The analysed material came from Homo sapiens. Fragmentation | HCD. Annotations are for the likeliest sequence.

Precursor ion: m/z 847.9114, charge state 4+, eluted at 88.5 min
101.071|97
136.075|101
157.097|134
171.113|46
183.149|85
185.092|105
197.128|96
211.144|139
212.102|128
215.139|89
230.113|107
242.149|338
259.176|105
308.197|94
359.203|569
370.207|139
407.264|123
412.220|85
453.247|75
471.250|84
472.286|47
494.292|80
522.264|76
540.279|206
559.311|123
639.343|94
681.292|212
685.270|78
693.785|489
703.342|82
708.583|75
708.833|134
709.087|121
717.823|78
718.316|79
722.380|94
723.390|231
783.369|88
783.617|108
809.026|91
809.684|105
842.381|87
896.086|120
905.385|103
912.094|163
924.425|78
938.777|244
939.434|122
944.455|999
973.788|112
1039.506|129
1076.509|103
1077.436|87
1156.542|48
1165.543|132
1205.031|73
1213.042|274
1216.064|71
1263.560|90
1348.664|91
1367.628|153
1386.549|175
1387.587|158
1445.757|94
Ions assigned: {"681.292": "y6", "905.385": "y8 +HS", "1077.436": "y10 +GD", "1386.549": "y13 +PPD", "693.785": "y13 2+", "1213.042": "y22 2+", "809.026": "y22 3+", "1367.628": "y25 2+ +PIV", "912.094": "y25 3+", "944.455": "y26 3+ +P", "242.149": "b3 +AGL", "370.207": "b4 +Q", "471.250": "b5 +T", "685.270": "y13-NH3 2+", "453.247": "b5-H2O", "540.279": "b6-H2O", "101.071": "a2", "157.097": "int SP-CO", "171.113": "int GL", "183.149": "int PI-CO", "185.092": "int SP", "197.128": "int VP", "211.144": "int PI", "212.102": "int QT-H2O", "230.113": "int QT", "308.197": "int PPI", "407.264": "int PPIV"}
Candidate peptides: {"AGLQTSPPIVPLDRETQAQPPDGDHSPGNHEQ": "90%"}
Modified residues: none; Precursor mass error: +2.5 ppm; Bond coverage: 10 of 31; Protein: Peroxisomal membrane protein PEX16 (PEX16, Q9Y5Y5); Position in protein: 133-164; Order not shown by the fragments: A1-L3, P8-V10, P11-Q19, P20-D22, G23-D24, H25-S26, P27-Q32